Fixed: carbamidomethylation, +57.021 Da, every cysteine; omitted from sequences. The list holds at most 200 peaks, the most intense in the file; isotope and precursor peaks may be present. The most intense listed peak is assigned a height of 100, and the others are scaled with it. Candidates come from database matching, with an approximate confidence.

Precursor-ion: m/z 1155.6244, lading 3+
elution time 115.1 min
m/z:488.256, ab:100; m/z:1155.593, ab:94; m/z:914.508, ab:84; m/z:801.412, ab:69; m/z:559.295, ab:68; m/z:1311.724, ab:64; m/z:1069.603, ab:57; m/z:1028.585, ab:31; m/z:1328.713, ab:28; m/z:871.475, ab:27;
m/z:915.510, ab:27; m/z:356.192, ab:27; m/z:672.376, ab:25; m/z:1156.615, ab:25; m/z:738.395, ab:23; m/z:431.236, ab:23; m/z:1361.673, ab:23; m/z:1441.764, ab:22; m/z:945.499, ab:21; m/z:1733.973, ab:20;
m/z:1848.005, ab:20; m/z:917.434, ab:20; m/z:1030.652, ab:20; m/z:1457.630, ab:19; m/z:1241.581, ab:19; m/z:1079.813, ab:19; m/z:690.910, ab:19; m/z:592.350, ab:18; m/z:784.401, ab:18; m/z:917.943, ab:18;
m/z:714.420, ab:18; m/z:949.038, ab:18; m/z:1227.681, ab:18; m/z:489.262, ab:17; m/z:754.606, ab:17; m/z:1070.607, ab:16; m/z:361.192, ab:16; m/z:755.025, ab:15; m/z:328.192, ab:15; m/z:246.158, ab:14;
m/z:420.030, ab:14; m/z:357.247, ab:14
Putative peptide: [Acetyl]-KYRIGVGAPVYMAAVLEYLTAEILELAGNAAR [90%]
Mods: acetylation on the N-terminus; Theoretical neutral mass: 3463.8537 Da; Precursor error: -0.7 ppm; Explained intensity: 42%; Protein match: Core histone macro-H2A.1 (MACROH2A1, O75367); Protein positions: 38-69; Taxon: Homo sapiens; Precursor neutral mass: 3463.851 Da
Fragment assignments:
246.16: y2
356.19: internal-LAGN
431.24: y4
488.26: y5
489.26: y5 iso1
559.30: y6
672.38: y7
784.40: y8-NH3
801.41: y8
914.51: y9
915.51: y9 iso1
1227.68: y12
1328.71: y13

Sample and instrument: The sample derives from Homo sapiens. Sample details: material: lung tissue; clinical group: adjacent non-malignant lung tissue; method: nanoLC-MS/MS, Q Exactive Plus, data-dependent, label-free. Spectra were acquired by HCD fragmentation.